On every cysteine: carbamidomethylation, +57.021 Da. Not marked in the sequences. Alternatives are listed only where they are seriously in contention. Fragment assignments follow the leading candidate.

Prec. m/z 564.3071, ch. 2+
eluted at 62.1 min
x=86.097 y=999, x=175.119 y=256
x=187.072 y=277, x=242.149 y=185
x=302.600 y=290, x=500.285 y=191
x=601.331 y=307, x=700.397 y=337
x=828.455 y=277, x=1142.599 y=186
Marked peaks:
175.119  y1
500.285  y4
601.331  y5
700.397  y6
828.455  y7
187.072  b2
242.149  LQ internal
86.097  immonium L/I
Match: DALQVTPLDR
Match probability: 0.99
Modifications: none | Theoretical neutral mass: 1126.5982 Da | Error: +1.2 ppm | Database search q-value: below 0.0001 | Observed mass: 1126.600 Da

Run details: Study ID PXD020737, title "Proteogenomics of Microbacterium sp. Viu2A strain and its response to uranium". Origin (species): Microbacterium sp. The sample: strain: Viu2A. Protease used: trypsin. Instrument | Q Exactive HF.